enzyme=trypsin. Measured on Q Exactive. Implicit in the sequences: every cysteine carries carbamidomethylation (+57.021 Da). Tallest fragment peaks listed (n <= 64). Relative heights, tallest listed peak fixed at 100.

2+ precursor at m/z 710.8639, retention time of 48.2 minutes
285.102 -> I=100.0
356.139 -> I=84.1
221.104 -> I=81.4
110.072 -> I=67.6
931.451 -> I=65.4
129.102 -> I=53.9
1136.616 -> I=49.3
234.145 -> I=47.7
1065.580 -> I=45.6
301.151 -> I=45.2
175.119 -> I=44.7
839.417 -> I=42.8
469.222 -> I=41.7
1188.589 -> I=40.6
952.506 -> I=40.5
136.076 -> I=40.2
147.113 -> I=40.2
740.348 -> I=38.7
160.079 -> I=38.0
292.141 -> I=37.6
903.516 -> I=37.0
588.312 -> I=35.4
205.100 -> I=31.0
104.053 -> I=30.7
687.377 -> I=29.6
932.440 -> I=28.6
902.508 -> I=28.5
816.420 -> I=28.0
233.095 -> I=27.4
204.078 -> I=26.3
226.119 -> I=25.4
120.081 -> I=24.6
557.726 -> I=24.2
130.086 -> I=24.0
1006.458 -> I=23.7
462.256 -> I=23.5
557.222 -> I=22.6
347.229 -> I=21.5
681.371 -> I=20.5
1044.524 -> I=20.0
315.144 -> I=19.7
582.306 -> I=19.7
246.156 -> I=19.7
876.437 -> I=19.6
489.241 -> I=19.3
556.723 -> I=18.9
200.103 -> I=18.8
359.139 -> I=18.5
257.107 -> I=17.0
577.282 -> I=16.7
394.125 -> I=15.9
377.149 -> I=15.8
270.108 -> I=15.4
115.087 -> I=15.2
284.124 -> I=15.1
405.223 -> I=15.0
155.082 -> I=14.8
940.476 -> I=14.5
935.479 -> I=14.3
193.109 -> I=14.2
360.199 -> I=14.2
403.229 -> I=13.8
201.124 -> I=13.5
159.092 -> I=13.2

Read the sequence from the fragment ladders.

Given a precursor m/z of 710.8639 and a charge of 2+, the neutral mass equals 1419.713 Da.

y series | from C-terminus | start H2O + H+ (19.018):
y1 147.113: +128.095 = K
y2 234.145: +87.032 = S
y3 347.229: +113.084 = L/I
y4 462.256: +115.027 = D
y5 577.282: +115.026 = D
y6 740.348: +163.066 = Y
y7 839.417: +99.069 = V
y8 952.506: +113.089 = L/I
y9 1065.580: +113.074 = L/I
y10 1136.616: +71.036 = A
Taking the last y ion from MH+ leaves 284.10 = maybe H + M(+15.99); order not shown

b series from the N-terminal end, starting value H+ (1.007):
b2 285.102: +284.095 = maybe H + M(+15.99); order not shown
b3 356.139: +71.037 = A
b4 469.222: +113.083 = L/I
b5 582.306: +113.084 = L/I
b6 681.371: +99.065 = V

Result: (284.095 Da)ALLVYDDLSK, incomplete where a mass is shown. Any L could be I.

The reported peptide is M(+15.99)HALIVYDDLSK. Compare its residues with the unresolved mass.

The gap of 284.095 is M(+15.99)H, calculated 284.094.
Whole peptide: calculated 1419.707 Da, measured 1419.713.

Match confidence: secure, 99%
Ion assignments: b2+ = 285.102; b3+ = 356.139; b2-CH4SO+ = 221.104; imm. H = 110.072; y1-H2O+ = 129.102; y10+ = 1136.616; y2+ = 234.145; y9+ = 1065.580; y7+ = 839.417; b4+ = 469.222; y8+ = 952.506; imm. Y = 136.076; y1+ = 147.113; y6+ = 740.348; b3-CH4SO+ = 292.141; imm. M = 104.053; y1-NH3+ = 130.086; y4+ = 462.256; y3+ = 347.229; b6+ = 681.371; b5+ = 582.306; a2+ = 257.107; y5+ = 577.282; internal-YDD = 394.125; b4-CH4SO+ = 405.223; y8-NH3+ = 935.479; internal-LS = 201.124